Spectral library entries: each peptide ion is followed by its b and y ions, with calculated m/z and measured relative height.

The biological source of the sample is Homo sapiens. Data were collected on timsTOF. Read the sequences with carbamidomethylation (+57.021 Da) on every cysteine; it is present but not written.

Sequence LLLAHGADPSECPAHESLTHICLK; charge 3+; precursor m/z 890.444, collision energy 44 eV
340.26=59 = b3; 411.30=59 = b4; 420.23=34 = y3; 548.36=86 = b5
605.38=76 = b6; 676.41=27 = b7; 771.42=38 = y6; 791.44=32 = b8
849.90=35 = b16^2; 888.49=45 = b9; 939.95=78 = y16^2; 971.53=100 = y8
1061.49=64 = y19^2; 1100.58=40 = y9; 1130.02=42 = y20^2

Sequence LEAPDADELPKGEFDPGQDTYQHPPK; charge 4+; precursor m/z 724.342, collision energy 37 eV
243.13=84 = b2; 314.17=85 = b3; 341.22=56 = y3; 385.20=42 = y6^2
435.73=53 = y7^2; 478.28=14 = y4; 493.24=75 = y8^2; 557.27=67 = y9^2
597.29=27 = b6; 606.34=46 = y5; 634.31=100 = y11^2; 765.35=58 = y13^2
769.40=24 = y6; 858.39=35 = y15^2; 870.45=31 = y7; 970.96=49 = y17^2
985.47=20 = y8; 1027.50=52 = y18^2; 1063.48=24 = b20^2; 1092.02=29 = y19^2
1113.53=18 = y9; 1185.06=59 = y21^2; 1242.57=53 = y22^2; 1267.61=39 = y11
1291.10=32 = y23^2

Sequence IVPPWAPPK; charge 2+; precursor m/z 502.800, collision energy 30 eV
244.17=36 = y2; 341.22=100 = y3; 412.26=34 = y4; 598.33=28 = y5
695.39=68 = y6; 761.43=23 = b7; 792.44=17 = y7; 858.49=24 = b8

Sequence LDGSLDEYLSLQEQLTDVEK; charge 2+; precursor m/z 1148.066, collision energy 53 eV
276.16=57 = y2; 373.17=72 = b4; 486.26=100 = b5; 601.28=97 = b6
730.33=62 = b7; 832.44=57 = y7; 893.39=68 = b8; 961.48=28 = y8
1006.47=10 = b9; 1089.54=41 = y9; 1289.66=23 = y11

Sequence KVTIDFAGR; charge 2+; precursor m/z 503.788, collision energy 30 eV
450.25=38 = y4; 557.33=40 = b5; 565.27=73 = y5; 678.36=41 = y6
779.40=100 = y7; 878.47=85 = y8

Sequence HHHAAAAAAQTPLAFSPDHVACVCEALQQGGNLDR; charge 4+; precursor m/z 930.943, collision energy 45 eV
348.67=88 = b7^2; 384.19=92 = b8^2; 403.23=71 = y3; 483.74=81 = b10^2
534.26=43 = b11^2; 554.26=20 = b5; 625.30=65 = b6; 631.32=59 = y6
696.33=48 = b7; 759.37=65 = y7; 767.37=72 = b8; 838.41=46 = b9
840.42=28 = b17^2; 887.43=25 = y8; 966.47=23 = b10; 966.47=20 = b19^2
1000.52=72 = y9; 1051.52=7 = b21^2; 1069.99=100 = y19^2; 1071.55=32 = y10
1164.57=36 = b12; 1327.63=71 = y24^2; 1360.63=43 = y12

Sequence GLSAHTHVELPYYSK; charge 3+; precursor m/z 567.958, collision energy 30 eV
352.68=90 = b7^2; 397.21=64 = y3; 402.21=65 = b8^2; 466.73=7 = b9^2
523.27=49 = b10^2; 560.27=41 = y4; 567.29=46 = b6; 568.29=66 = y9^2
571.80=100 = b11^2; 657.32=96 = y5; 687.35=78 = y11^2; 704.35=41 = b7
722.86=35 = y12^2; 766.38=75 = y13^2; 770.41=39 = y6; 899.45=20 = y7
932.46=59 = b9; 998.52=38 = y8; 1045.54=35 = b10; 1135.58=35 = y9
1236.63=14 = y10

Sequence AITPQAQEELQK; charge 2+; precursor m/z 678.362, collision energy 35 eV
286.18=39 = b3; 383.23=38 = b4; 388.26=59 = y3; 517.30=31 = y4
646.34=54 = y5; 774.40=57 = y6; 845.44=66 = y7; 973.49=24 = y8
1070.55=100 = y9; 1171.60=52 = y10

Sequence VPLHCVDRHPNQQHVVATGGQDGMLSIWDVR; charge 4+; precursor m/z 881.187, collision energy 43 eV
274.19=100 = y2; 389.21=43 = y3; 447.27=42 = b4; 575.29=58 = y4
607.30=57 = b5; 663.33=80 = b11^2; 688.38=54 = y5; 775.41=79 = y6
803.39=40 = y15^2; 821.40=44 = b7; 859.92=45 = b14^2; 888.49=29 = y7
909.45=52 = b15^2; 958.99=73 = b16^2; 994.51=54 = b17^2; 1045.03=49 = b18^2
1073.54=24 = b19^2; 1076.56=37 = y9; 1114.56=54 = b9; 1166.08=39 = b21^2
1191.58=37 = y10; 1204.59=7 = y22^2; 1211.61=30 = b10; 1223.59=31 = b22^2
1317.62=46 = b24^2; 1319.64=8 = y11; 1376.66=24 = y12; 1433.68=96 = y13

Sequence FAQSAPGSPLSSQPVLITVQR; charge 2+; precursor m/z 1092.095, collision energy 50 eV
402.25=80 = y3; 503.29=81 = y4; 505.24=54 = b5; 616.38=60 = y5
729.46=39 = y6; 746.35=100 = b8; 925.58=93 = y8; 956.48=67 = b10
1140.67=49 = y10; 1227.71=41 = y11; 1567.81=23 = b16; 1678.95=44 = y16

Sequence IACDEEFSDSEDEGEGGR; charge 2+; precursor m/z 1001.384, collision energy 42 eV
289.16=68 = y3; 345.16=60 = b3; 475.23=59 = y5; 589.23=34 = b5
604.27=56 = y6; 718.27=63 = b6; 719.30=32 = y7; 848.34=25 = y8
865.34=100 = b7; 935.37=39 = y9; 952.37=55 = b8; 1050.40=39 = y10
1067.40=53 = b9; 1137.43=40 = y11; 1284.50=64 = y12; 1413.54=34 = y13

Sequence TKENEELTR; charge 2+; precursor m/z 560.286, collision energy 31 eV
359.19=84 = b3; 389.25=47 = y3; 473.24=25 = b4; 647.34=58 = y5
731.32=58 = b6; 761.38=66 = y6; 890.42=100 = y7; 945.45=20 = b8